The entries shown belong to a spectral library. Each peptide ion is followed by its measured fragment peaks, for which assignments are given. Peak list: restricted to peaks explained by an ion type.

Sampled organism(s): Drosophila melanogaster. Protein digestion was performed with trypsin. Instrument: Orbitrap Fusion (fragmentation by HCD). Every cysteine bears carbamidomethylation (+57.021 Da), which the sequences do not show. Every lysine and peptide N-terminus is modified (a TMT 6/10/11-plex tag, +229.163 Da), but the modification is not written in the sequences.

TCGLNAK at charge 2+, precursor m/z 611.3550
230.170 (100) whole tag
376.275 (34) y1
661.355 (14) b4
133.043 (13) imm(C(cam))
633.359 (10) a4
891.489 (9) y6
331.218 (9) b1
775.394 (8) b5
561.355 (7) y3
303.222 (6) a1
731.460 (4) y5
548.270 (4) b3
447.314 (4) y2
Estimated confidence: 0.98

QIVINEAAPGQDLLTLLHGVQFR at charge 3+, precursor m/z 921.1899
570.381 (100) b3
683.465 (65) b4
398.167 (62) int. PGQD
997.588 (60) b7
1068.624 (60) b8
1070.609 (50) y9
743.394 (49) y6
926.552 (46) b6
471.313 (42) b2
797.508 (41) b5
606.335 (34) y5
856.478 (32) y7
1694.938 (29) y15 M+1
358.228 (29) b1
1183.693 (28) y10
283.140 (25) int. PGQ
110.071 (24) imm(H)
244.092 (22) int. NE
969.560 (20) y8
1693.935 (19) y15
1296.777 (14) y11
511.250 (13) int. PGQDL
228.134 (12) int. IN
230.170 (12) whole tag
1412.803 (12) y12 M+1
175.119 (11) y1
1411.804 (11) y12
372.201 (11) y6^2
226.082 (11) int. NE-H2O
357.177 (10) int. INE
1597.879 (9) y14 M+1
898.556 (9) a6
443.318 (7) a2
301.114 (7) int. GQD
1596.884 (7) y14
726.367 (7) y6-NH3
155.081 (7) int. PG
315.130 (6) int. NEA
120.081 (6) imm(F)
450.246 (6) y3
330.234 (6) a1
624.335 (6) int. PGQDLL
215.139 (5) int. LT
216.098 (5) int. NE-CO
980.565 (5) b7-NH3
839.458 (5) y7-NH3
1051.601 (5) b8-NH3
1040.631 (5) a8
1053.588 (5) y9-NH3
187.144 (5) int. LT-CO
229.118 (5) int. DL
Estimated confidence: 0.99

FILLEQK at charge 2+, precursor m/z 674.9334
230.170 (100) whole tag
377.239 (52) b1
376.275 (36) y1
490.323 (30) b2
603.407 (28) b3
120.081 (28) imm(F)
845.535 (27) b5
349.243 (24) a1
504.334 (22) y2
859.547 (18) y5
633.378 (17) y3
746.462 (15) y4
716.492 (13) b4
575.409 (10) a3
Estimated confidence: 0.99

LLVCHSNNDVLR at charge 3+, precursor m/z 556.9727
110.071 (100) imm(H)
456.338 (42) b2
817.415 (29) y7
715.437 (21) b4
343.254 (20) b1
133.043 (19) imm(C(cam))
175.119 (19) y1
387.271 (14) y3
230.170 (13) whole tag
730.383 (13) y6
687.442 (11) a4
954.474 (7) y8
616.341 (6) y5
271.176 (5) y2-NH3
641.824 (5) b9^2
315.259 (5) a1
1114.503 (5) y9
527.412 (4) a3
428.343 (4) a2
298.096 (4) int. CH
431.151 (4) int. SNND
470.267 (4) b6^2
158.092 (3) y1-NH3
800.389 (3) y7-NH3
344.120 (3) int. NND
502.297 (3) y4
713.357 (3) y6-NH3
288.202 (3) y2
633.311 (3) b9-NH3^2
632.819 (3) b9-H2O^2
799.403 (3) y7-H2O
225.098 (2) int. HS
575.303 (2) b8-H2O^2
202.082 (2) int. SN
270.101 (2) int. CH-CO
112.087 (2) imm(R-NH3)
550.969 (2) p-H2O^3
230.077 (2) int. ND
527.289 (2) b7^2
426.751 (2) b5^2
Estimated confidence: 0.99